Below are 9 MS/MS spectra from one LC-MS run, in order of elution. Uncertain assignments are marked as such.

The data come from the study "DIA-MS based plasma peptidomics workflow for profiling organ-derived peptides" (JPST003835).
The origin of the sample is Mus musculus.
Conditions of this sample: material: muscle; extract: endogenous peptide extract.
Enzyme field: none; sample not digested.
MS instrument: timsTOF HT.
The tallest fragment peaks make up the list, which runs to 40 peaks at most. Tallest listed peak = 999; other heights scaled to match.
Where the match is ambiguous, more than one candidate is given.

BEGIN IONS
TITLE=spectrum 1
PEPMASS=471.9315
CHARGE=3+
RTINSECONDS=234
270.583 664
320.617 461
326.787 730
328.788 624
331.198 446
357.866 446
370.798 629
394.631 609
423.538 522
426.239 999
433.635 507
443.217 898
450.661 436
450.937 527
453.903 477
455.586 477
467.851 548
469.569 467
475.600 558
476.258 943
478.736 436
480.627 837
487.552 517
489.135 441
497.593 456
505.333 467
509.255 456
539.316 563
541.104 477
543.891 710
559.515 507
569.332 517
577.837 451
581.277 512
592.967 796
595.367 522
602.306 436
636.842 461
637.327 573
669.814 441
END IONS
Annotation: no ion series assigned
Sequence: unassigned

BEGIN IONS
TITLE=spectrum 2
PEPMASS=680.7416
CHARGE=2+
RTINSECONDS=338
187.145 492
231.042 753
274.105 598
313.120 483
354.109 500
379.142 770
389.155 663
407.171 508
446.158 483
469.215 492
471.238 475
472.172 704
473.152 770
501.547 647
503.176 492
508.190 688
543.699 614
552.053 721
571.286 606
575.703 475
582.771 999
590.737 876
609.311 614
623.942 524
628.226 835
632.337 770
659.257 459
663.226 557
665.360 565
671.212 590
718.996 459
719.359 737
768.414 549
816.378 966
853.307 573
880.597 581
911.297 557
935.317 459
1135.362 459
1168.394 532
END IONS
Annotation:
* 379.142 = y4
* 508.190 = y5
* 853.307 = b9
* 1168.394 = b12
* 446.158 = b5-H2O
* 503.176 = b6-H2O
Sequence: SSSSDGSNMEGESS
Assignment confidence: 60%

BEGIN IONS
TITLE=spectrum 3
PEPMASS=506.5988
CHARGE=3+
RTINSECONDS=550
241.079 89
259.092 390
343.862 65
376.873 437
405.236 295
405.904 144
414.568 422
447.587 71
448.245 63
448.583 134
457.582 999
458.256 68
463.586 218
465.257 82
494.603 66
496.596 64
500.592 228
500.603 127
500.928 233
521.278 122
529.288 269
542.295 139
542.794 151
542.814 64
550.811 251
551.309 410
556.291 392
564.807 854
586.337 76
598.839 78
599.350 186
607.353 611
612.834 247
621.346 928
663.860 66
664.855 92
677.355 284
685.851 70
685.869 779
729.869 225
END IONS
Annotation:
* 465.257 = b7²⁺
* 529.288 = b8²⁺
* 564.807 = b9²⁺
* 621.346 = b10²⁺
* 685.869 = b11²⁺
* 259.092 = y2-H2O
* 556.291 = b9-NH3²⁺
* 612.834 = b10-NH3²⁺
* 677.355 = b11-NH3²⁺
* 500.592 = precursor-H2O³⁺
* 500.928 = precursor-NH3³⁺
Sequence: RPRERFSQAIEE
Assignment confidence: 90%
Modifications: none
Molecular formula: C64H104N22O21
Precursor mass error: -0.0 ppm
Bonds covered: 5 of 11

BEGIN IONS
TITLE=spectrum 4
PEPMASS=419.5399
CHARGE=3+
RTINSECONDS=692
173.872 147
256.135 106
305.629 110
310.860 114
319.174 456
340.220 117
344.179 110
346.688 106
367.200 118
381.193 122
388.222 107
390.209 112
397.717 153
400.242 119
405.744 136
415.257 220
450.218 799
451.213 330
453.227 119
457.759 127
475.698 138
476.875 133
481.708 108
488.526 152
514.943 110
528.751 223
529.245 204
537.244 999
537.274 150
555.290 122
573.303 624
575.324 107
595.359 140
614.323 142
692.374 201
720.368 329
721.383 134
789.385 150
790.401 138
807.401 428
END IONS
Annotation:
* 319.174 = y3
* 450.218 = y4
* 537.244 = y5
* 528.751 = y9²⁺
* 573.303 = b5
* 720.368 = b6
* 807.401 = b7
* 555.290 = b5-H2O
* 789.385 = b7-H2O
* 692.374 = a6
Sequence: TVRESFSMGSR
Assignment confidence: 95%
Modifications: none
Molecular formula: C51H85N17O18S
Precursor mass error: -0.0 ppm
Bonds covered: 5 of 10

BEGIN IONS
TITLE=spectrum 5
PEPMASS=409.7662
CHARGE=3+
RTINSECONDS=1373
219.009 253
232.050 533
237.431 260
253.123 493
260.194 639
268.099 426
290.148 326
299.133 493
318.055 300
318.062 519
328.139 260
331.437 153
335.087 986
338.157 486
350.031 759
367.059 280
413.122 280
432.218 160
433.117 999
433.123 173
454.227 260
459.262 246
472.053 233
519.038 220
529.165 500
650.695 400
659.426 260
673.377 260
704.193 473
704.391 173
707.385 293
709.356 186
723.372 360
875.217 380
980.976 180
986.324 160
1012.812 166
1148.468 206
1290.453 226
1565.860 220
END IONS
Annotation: no ion series assigned
Sequence: unassigned

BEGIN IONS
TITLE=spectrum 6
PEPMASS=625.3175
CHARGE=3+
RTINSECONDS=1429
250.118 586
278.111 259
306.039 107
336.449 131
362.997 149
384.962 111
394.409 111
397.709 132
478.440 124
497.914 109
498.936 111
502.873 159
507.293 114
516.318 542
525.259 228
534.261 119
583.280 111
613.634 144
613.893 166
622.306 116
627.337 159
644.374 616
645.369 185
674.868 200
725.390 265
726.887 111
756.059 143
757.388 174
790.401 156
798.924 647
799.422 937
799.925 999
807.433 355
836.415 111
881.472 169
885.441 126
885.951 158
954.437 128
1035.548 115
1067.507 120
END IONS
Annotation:
* 516.318 = y5
* 644.374 = y6
* 807.433 = y7
* 1035.548 = y9
* 674.868 = y13²⁺
* 725.390 = y14²⁺
* 798.924 = y15²⁺
* 278.111 = b2
* 954.437 = b9
* 1067.507 = b10
* 534.261 = b10²⁺
* 627.337 = y6-NH3
* 790.401 = y7-NH3
* 525.259 = b10-H2O²⁺
* 250.118 = a2
* 799.422 = y15²⁺ M+1
* 799.925 = y15²⁺ M+2
Sequence: NYFTKGGADLYQAQLKG
Assignment confidence: 98%
Modifications: none
Molecular formula: C85H128N22O26
Precursor mass error: -3.4 ppm
Bonds covered: 8 of 16

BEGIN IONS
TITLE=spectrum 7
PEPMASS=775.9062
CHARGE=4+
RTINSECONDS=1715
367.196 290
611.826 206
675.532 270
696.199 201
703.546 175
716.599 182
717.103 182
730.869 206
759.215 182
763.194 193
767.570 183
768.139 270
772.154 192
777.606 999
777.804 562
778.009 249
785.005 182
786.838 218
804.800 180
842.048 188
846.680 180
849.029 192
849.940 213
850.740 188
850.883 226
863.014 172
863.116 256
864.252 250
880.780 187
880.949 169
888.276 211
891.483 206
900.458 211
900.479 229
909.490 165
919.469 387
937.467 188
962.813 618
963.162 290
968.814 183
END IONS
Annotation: no ion series assigned
Sequence: none found

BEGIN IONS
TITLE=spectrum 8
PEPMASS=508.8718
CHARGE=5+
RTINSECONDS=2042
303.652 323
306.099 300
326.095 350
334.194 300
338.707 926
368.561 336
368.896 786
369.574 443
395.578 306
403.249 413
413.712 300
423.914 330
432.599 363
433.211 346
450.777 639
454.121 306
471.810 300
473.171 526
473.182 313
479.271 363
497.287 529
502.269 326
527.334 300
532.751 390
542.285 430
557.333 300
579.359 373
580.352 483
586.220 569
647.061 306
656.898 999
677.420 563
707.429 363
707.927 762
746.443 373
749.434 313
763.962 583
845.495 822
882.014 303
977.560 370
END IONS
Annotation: no ion series assigned
Sequence: unassigned

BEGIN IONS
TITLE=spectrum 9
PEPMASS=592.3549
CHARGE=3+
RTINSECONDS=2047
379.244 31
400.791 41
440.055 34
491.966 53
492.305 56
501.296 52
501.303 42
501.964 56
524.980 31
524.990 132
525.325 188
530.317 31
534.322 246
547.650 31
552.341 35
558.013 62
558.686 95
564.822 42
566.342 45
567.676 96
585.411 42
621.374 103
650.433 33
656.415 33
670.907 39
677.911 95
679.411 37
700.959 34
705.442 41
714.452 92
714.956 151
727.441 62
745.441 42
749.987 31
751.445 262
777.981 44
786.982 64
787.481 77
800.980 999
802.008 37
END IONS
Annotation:
* 534.322 = y5
* 564.822 = b9²⁺
* 621.374 = b10²⁺
* 677.911 = b11²⁺
* 751.445 = b12²⁺
* 800.980 = b13²⁺
Sequence: [+42.0106]-MEEKLKKAKIIFVVG
Assignment confidence: 90%
Modifications: acetylation on the N-terminus
Molecular formula: C83H143N19O21S
Precursor mass error: +0.1 ppm
Bonds covered: 5 of 14